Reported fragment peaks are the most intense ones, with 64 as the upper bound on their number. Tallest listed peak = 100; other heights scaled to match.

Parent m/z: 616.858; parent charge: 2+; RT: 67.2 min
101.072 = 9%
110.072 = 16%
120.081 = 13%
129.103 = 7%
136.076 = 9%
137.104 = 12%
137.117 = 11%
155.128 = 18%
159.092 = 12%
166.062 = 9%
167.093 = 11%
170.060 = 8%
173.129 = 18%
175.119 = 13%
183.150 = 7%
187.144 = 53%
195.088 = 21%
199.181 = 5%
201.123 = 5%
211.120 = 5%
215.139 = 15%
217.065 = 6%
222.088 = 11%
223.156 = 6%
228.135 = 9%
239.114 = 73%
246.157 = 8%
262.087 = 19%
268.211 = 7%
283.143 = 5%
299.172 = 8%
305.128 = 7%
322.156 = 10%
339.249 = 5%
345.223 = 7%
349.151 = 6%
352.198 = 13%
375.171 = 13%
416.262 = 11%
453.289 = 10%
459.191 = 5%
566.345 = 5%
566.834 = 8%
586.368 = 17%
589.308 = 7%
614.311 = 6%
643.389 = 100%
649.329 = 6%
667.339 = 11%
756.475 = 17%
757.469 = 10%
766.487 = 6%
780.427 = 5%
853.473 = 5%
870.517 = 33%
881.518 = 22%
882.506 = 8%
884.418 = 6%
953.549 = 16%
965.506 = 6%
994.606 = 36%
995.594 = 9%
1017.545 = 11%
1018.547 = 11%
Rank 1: THIDTVINALK(+8)
Certainty: very high
Other candidates: -
Mods: a heavy SILAC label on K11 | Formula: C48[13C]6H93N13[15N]2O17 | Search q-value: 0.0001 | Protein: AP-2 complex subunit alpha-1 (AP2A1, O95782) | Protein's organism: Homo sapiens | Observed mass: 1231.701 Da | Residues the ladder does not order: T1-H2, T5-V6
Peaks accounted for: 155.13: y1 +K(+8); 268.21: y2 +L; 339.25: y3 +A; 453.29: y4 +N; 766.49: y7 +TVI; 881.52: y8 +D; 994.61: y9 +I; 239.11: b2 +TH; 352.20: b3 +I; 667.34: b6 +DTV; 780.43: b7 +I; 965.51: b9 +NA; 137.12: y1-H2O; 649.33: b6-H2O; 211.12: a2; 299.17: int. INA; 110.07: imm H

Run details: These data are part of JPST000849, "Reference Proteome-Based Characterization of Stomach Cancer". Species: Homo sapiens. The sample: strain: SNU-1; material: cells; health: stomach cancer; fraction: fraction 7. Proteins were cut into peptides with trypsin. Data were collected with HCD fragmentation on Q Exactive.